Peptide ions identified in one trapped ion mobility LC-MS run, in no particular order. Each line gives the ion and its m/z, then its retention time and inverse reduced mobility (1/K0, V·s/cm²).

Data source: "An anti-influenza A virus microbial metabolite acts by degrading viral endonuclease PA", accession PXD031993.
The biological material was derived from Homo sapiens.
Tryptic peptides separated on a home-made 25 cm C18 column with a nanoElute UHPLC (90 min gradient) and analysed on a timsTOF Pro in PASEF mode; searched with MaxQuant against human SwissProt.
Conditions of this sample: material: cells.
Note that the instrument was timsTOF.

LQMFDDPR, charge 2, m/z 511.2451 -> 1/K0 0.859, RT 34.4 min
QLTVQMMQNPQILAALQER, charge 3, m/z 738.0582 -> 1/K0 1.000, RT 76.2 min
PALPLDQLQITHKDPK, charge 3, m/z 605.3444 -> 1/K0 0.902, RT 42.3 min
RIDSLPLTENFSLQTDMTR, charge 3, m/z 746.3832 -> 1/K0 0.911, RT 64.4 min
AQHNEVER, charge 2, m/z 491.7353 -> 1/K0 0.827, RT 0.8 min
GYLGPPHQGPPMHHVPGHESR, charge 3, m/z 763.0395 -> 1/K0 0.940, RT 13.1 min
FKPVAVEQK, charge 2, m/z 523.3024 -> 1/K0 0.893, RT 12.8 min
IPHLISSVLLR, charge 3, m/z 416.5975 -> 1/K0 0.760, RT 57.4 min
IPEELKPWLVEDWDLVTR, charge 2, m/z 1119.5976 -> 1/K0 1.288, RT 81.9 min
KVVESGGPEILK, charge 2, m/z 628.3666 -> 1/K0 0.964, RT 20.9 min
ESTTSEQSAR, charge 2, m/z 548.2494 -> 1/K0 0.852, RT 2.8 min
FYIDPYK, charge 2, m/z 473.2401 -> 1/K0 0.830, RT 40.1 min
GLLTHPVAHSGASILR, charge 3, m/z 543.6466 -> 1/K0 0.842, RT 29.3 min
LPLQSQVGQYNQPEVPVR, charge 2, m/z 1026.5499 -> 1/K0 1.163, RT 47.5 min
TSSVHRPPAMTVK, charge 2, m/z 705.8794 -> 1/K0 0.994, RT 9.1 min
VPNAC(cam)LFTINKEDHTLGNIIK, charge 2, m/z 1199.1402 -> 1/K0 1.318, RT 55.9 min
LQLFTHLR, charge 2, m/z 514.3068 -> 1/K0 0.883, RT 40.1 min
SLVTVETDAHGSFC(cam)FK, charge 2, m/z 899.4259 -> 1/K0 1.170, RT 47.9 min
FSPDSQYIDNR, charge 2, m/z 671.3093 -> 1/K0 0.972, RT 26.9 min
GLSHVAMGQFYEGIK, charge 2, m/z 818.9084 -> 1/K0 1.086, RT 45.3 min
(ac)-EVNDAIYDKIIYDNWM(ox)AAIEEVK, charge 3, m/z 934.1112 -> 1/K0 0.972, RT 78.3 min
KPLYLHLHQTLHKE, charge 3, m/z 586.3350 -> 1/K0 0.855, RT 14.0 min
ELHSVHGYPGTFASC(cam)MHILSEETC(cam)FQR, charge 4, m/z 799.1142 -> 1/K0 1.049, RT 56.3 min
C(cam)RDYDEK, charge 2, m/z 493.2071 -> 1/K0 0.828, RT 2.5 min
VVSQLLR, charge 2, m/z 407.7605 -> 1/K0 0.776, RT 25.7 min
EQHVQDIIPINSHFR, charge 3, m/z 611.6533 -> 1/K0 0.902, RT 41.3 min
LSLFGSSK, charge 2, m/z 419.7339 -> 1/K0 0.774, RT 38.9 min
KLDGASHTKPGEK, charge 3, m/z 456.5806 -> 1/K0 0.765, RT 2.8 min
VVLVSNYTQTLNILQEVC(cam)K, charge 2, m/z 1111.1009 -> 1/K0 1.256, RT 80.4 min
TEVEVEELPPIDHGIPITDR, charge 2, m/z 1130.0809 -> 1/K0 1.296, RT 58.9 min
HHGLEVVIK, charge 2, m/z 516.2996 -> 1/K0 0.869, RT 16.8 min
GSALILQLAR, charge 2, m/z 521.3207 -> 1/K0 0.899, RT 55.6 min
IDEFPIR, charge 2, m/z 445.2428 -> 1/K0 0.800, RT 38.1 min
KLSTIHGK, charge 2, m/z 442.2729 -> 1/K0 0.809, RT 4.6 min
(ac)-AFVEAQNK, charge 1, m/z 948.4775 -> 1/K0 1.157, RT 19.7 min
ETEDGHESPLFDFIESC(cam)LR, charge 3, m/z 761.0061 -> 1/K0 0.906, RT 83.2 min
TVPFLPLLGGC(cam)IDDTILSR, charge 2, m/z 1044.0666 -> 1/K0 1.248, RT 89.8 min
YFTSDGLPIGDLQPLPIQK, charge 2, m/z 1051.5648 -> 1/K0 1.237, RT 78.4 min
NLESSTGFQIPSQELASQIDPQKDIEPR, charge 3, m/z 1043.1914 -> 1/K0 1.074, RT 65.7 min
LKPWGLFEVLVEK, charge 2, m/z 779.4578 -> 1/K0 1.062, RT 81.0 min
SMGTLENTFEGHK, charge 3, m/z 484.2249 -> 1/K0 0.767, RT 30.1 min
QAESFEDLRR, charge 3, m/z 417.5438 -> 1/K0 0.760, RT 19.1 min
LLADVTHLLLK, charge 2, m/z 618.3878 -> 1/K0 0.998, RT 66.7 min
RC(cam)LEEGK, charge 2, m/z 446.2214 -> 1/K0 0.822, RT 5.7 min
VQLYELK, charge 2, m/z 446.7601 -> 1/K0 0.842, RT 34.8 min
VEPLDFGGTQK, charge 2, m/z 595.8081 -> 1/K0 0.904, RT 36.4 min
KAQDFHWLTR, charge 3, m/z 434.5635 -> 1/K0 0.795, RT 29.1 min
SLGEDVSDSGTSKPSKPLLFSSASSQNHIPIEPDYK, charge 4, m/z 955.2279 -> 1/K0 1.174, RT 48.1 min
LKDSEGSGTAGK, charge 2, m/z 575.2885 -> 1/K0 0.888, RT 2.6 min
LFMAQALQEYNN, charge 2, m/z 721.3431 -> 1/K0 1.007, RT 64.6 min
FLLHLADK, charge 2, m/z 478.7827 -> 1/K0 0.850, RT 39.3 min
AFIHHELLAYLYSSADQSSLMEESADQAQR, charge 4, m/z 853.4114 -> 1/K0 1.089, RT 69.5 min
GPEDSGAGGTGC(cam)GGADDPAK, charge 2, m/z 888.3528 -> 1/K0 1.054, RT 8.2 min
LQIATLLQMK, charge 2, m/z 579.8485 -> 1/K0 0.927, RT 69.0 min
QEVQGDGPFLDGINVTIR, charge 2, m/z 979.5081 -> 1/K0 1.167, RT 67.4 min
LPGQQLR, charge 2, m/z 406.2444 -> 1/K0 0.787, RT 14.3 min
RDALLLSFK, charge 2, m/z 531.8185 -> 1/K0 0.898, RT 45.6 min
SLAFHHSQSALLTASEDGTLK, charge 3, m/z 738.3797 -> 1/K0 0.947, RT 36.5 min
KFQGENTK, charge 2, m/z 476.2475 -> 1/K0 0.815, RT 3.0 min
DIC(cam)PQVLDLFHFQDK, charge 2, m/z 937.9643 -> 1/K0 1.172, RT 79.7 min
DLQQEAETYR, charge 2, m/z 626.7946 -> 1/K0 0.934, RT 26.3 min
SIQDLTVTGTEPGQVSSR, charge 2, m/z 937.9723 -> 1/K0 1.140, RT 38.7 min
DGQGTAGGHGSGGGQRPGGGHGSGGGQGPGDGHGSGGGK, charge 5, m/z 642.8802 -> 1/K0 0.944, RT 6.4 min
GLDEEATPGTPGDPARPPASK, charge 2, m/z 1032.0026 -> 1/K0 1.173, RT 21.3 min
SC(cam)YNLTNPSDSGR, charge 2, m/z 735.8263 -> 1/K0 0.997, RT 20.0 min
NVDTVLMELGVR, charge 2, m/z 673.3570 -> 1/K0 0.954, RT 74.0 min
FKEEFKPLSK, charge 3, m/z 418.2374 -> 1/K0 0.785, RT 19.7 min
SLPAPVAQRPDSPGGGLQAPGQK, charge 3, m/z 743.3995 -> 1/K0 0.910, RT 32.6 min
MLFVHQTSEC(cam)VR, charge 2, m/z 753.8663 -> 1/K0 1.035, RT 28.2 min
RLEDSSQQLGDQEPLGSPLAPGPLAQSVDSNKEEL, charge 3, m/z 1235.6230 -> 1/K0 1.155, RT 64.4 min